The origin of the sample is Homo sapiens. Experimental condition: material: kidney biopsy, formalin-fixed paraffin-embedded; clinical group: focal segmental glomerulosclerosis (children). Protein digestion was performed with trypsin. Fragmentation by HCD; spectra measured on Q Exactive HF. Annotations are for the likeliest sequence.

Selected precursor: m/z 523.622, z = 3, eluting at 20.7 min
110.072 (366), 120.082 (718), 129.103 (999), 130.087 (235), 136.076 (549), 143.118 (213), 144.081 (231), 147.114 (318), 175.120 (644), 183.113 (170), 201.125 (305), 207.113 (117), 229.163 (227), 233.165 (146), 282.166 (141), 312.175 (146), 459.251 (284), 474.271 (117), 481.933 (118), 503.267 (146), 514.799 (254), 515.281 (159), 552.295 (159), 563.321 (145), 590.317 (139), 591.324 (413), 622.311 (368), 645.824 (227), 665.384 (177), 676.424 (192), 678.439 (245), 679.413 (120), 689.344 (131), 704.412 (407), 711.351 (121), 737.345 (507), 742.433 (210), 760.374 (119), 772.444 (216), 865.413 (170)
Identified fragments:
y(1): 175.120
y(2): 312.175
y(3): 459.251
y(4): 622.311
y(5): 737.345
b(5): 591.324
b(6): 704.412
b(8)(2+): 474.271
b(11)-17(2+): 689.344
a(2): 207.113
internal SI-18: 183.113
internal SI: 201.125
H immonium: 110.072
F immonium: 120.082
Y immonium: 136.076
Best candidate: AYRSIIKDYFHR (prob. 0.99)
Modified residues: none | Molecular formula: C73H109N21O18 | Bond coverage: 7 of 11 | Protein match: Glycine amidinotransferase, mitochondrial (GATM, P50440) | Location: 195-206 | Taxon: Homo sapiens | Measured neutral mass: 1567.844 Da | Stretches of unproven order: A1-I5